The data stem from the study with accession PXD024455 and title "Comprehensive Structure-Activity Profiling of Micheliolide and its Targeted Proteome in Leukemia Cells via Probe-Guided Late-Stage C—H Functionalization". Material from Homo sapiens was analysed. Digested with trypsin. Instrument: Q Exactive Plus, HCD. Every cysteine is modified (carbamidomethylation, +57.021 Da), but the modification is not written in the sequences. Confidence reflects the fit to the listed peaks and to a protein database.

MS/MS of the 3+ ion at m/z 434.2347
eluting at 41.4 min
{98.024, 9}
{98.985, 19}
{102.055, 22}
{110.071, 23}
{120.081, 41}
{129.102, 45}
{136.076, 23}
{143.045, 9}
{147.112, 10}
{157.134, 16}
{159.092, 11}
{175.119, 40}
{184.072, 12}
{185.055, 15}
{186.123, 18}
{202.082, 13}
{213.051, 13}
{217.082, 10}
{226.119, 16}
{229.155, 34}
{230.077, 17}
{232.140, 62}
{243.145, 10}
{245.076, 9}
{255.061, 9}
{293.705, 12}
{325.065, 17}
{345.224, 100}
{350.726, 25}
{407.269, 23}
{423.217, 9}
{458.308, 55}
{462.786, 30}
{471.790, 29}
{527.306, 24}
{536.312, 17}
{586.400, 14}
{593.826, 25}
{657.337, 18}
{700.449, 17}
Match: NDEELNKLLGR
How sure: 0.99
Calculated mass: 1299.6783 Da
Mass error: +3.1 ppm
Explained intensity: 62%
Bond coverage: 10 of 10
Identified fragments: 345.224 is y3+; 232.140 is y2+; 458.308 is y4+; 175.119 is y1+; 462.786 is y8-H2O++; 471.790 is y8++; 350.726 is y6++; 593.826 is y10++; 527.306 is y9-H2O++; 407.269 is y7++; 102.055 is immonium E; 230.077 is b2+; 536.312 is y9++; 700.449 is y6+; 586.400 is y5+; 202.082 is a2+; 213.051 is b2-NH3+; 293.705 is y5++; 243.145 is internal NK; 217.082 is internal DE-CO; 245.076 is internal DE